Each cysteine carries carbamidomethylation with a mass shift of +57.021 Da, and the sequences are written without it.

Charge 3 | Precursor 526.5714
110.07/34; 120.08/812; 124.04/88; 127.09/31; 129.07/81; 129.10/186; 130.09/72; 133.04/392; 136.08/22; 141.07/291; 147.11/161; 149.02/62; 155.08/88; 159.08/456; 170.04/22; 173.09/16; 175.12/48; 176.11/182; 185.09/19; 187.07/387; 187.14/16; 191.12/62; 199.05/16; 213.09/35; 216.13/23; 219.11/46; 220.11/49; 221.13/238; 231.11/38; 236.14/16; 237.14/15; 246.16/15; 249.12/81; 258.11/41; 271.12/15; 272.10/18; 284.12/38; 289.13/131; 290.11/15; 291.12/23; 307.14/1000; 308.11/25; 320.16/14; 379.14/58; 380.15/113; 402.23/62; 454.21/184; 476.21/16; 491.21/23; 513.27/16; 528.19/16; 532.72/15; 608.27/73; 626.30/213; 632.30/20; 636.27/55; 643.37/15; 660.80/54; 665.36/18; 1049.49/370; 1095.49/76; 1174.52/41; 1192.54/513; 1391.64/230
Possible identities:
- GEAGAPGEEDIQGPTK plus a sodium ion in place of a proton (+21.982 Da), site not determined	90%
From protein: Secretogranin-1 (CHGB, P05060) | Neutral mass: 1576.692 Da
What each peak is:
110.07/34 "?"; 120.08/812 "?"; 124.04/88 "?"; 127.09/31 "?"; 129.07/81 "?"; 129.10/186 "y1-H2O"; 130.09/72 "y1-NH3"; 133.04/392 "?"; 136.08/22 "?"; 141.07/291 "?"; 147.11/161 "y1"; 149.02/62 "?"; 155.08/88 "?"; 159.08/456 "a2"; 170.04/22 "?"; 173.09/16 "?"; 175.12/48 "?"; 176.11/182 "?"; 185.09/19 "?"; 187.07/387 "b2"; 187.14/16 "?"; 191.12/62 "?"; 199.05/16 "?"; 213.09/35 "?"; 216.13/23 "?"; 219.11/46 "?"; 220.11/49 "?"; 221.13/238 "?"; 231.11/38 "?"; 236.14/16 "?"; 237.14/15 "?"; 246.16/15 "?"; 249.12/81 "?"; 258.11/41 "b3"; 271.12/15 "?"; 272.10/18 "?"; 284.12/38 "?"; 289.13/131 "?"; 290.11/15 "?"; 291.12/23 "?"; 307.14/1000 "?"; 308.11/25 "?"; 320.16/14 "?"; 379.14/58 "?"; 380.15/113 "?"; 402.23/62 "y4"; 454.21/184 "?"; 476.21/16 "?"; 491.21/23 "?"; 513.27/16 "y5-NH3"; 528.19/16 "?"; 532.72/15 "?"; 608.27/73 "?"; 626.30/213 "?"; 632.30/20 "y12++"; 636.27/55 "?"; 643.37/15 "y6"; 660.80/54 "y13++"; 665.36/18 "?"; 1049.49/370 "?"; 1095.49/76 "y10"; 1174.52/41 "y11-H2O"; 1192.54/513 "y11"; 1391.64/230 "y14"

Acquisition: This one is from Homo sapiens. Label-free proteomics of cerebrospinal fluid from children with bacterial meningitis, viral meningitis and non-infected hospital controls. The aim is to find proteins that distinguish bacterial meningitis from the other groups as diagnostic biomarkers. Recorded for this sample: material: cerebrospinal fluid. Peptides were produced with trypsin as the protease. Instrument used: Q Exactive. Processing: isotope clusters collapsed and converted to charge 1; other peaks left as measured.